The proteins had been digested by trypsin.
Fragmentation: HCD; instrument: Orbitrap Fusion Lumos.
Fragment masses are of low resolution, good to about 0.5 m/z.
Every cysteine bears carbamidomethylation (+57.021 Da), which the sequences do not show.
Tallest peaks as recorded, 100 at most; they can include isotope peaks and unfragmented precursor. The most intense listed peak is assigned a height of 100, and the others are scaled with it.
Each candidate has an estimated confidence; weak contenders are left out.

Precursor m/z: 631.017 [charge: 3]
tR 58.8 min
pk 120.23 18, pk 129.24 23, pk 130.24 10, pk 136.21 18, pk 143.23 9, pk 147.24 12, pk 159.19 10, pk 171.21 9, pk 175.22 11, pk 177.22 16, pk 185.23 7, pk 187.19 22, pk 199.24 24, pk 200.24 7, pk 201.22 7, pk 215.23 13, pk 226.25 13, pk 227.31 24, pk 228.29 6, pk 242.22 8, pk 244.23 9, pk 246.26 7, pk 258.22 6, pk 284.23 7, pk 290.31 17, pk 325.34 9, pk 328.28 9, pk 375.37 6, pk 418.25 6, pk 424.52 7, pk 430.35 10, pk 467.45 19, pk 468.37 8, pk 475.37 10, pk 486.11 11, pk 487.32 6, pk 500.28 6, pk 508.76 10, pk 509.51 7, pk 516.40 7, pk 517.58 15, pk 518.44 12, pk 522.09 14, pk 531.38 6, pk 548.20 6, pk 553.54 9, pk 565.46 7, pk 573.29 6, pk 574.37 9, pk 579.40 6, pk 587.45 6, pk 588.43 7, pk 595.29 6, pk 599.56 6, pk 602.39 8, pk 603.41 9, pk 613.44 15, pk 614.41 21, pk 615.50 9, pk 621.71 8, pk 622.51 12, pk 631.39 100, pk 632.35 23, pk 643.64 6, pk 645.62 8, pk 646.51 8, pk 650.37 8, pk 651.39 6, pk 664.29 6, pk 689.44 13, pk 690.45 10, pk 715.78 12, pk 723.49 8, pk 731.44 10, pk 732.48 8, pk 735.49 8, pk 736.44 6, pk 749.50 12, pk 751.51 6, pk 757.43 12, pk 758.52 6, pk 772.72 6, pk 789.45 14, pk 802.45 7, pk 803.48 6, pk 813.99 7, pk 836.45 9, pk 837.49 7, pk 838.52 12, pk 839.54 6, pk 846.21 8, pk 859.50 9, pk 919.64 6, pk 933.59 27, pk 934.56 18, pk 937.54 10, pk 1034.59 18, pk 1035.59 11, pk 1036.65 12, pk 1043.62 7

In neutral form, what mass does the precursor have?
Neutral mass = 3 × (m/z − 1.00728) = 1890.029 Da.

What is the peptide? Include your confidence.
AHISLQVVALQEALQDR
Match confidence: secure

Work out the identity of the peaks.
ion	m/z
y1	175.22
y2	290.31
b7(2+)	375.37
y3	418.25
y4	531.38
y5	602.39
y11(2+)	621.71
b12(2+)	645.62
b6	650.37
y6	731.44
b7	749.50
y7	859.50
b9	919.64
y9	1043.62

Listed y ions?
y1, y2, y3, y4, y5, y6, y7, y9 and y11.